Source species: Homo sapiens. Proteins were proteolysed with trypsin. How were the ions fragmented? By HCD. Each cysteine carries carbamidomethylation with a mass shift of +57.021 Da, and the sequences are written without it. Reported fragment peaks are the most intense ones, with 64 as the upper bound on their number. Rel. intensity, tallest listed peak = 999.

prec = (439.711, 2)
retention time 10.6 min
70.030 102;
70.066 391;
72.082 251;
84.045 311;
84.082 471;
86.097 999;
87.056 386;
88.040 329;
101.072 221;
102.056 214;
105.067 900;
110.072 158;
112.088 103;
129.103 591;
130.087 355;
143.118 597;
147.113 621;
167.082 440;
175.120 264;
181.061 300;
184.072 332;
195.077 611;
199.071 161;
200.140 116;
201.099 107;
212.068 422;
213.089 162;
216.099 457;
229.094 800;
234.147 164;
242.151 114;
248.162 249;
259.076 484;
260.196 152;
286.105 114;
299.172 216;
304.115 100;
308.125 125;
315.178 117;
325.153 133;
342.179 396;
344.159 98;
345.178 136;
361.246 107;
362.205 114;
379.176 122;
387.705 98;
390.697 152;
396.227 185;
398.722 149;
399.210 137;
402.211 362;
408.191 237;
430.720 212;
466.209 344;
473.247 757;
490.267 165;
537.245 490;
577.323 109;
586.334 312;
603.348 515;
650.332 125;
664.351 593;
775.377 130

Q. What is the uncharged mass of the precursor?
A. The expression (m/z − 1.00728) × 2 evaluates to 877.407 Da.

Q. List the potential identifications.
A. NNLASGM(ox)R
Certainty: near certain, 99%

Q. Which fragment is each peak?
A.
86.097  imm L/I
229.094  b2
473.247  y5-CH4SO
537.245  y5
216.099  ASG internal
212.068  b2-NH3
342.179  b3
87.056  a1
402.211  y4-CH4SO
466.209  y4
586.334  y6-CH4SO
175.120  y1
299.172  NLA internal
325.153  b3-NH3
650.332  y6
379.176  y3
315.178  y3-CH4SO
201.099  a2
112.088  imm R-NH3

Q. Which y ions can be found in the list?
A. y1, y3, y4, y5 and y6.

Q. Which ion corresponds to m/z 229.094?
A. The signal at m/z 229.094 is annotated b2: the first 2 residues (NN), charge 1+.

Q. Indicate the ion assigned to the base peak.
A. The m/z 86.097 peak is imm L/I, meaning the immonium ion of leucine or isoleucine.

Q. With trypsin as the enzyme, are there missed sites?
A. It has none.